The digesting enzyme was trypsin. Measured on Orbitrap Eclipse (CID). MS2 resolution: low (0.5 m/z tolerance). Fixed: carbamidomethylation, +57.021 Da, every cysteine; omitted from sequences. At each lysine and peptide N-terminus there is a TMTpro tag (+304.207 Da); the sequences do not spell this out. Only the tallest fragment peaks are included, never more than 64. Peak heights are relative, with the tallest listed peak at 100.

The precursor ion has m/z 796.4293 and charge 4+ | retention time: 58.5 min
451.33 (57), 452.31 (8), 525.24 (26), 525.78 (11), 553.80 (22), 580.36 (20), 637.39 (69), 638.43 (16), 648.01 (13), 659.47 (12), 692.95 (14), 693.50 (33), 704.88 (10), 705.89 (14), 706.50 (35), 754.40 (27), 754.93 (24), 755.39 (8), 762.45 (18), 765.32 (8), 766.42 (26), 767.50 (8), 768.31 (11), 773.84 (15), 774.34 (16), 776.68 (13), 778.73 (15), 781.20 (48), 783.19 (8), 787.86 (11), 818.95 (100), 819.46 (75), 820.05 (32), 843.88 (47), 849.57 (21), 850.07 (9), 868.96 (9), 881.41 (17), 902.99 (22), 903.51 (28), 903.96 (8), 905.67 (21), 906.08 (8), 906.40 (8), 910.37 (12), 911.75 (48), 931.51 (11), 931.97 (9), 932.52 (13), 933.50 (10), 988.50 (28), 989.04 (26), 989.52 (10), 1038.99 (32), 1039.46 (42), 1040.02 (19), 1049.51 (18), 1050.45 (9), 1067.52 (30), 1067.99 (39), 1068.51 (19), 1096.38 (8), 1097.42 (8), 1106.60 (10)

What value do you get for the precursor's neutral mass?
3181.688 Da = 4 × (m/z − 1.00728).

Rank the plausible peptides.
* VKGQCLNVEPAGNTGPADEGEK 99%

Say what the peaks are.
{"y1": 451.33, "y2": 580.36, "y3": 637.39, "y4": 766.42, "y5": 881.41, "y7": 1049.51, "y8": 1106.60, "y13++": 773.84, "b6++": 648.01, "b7++": 704.88, "b8++": 754.40, "b9++": 818.95, "b11++": 902.99, "b12++": 931.51, "b13++": 988.50, "b14++": 1039.46, "b15++": 1067.99, "y1 13C": 452.31, "y3 13C": 638.43, "y4 13C": 767.50, "y7 13C": 1050.45}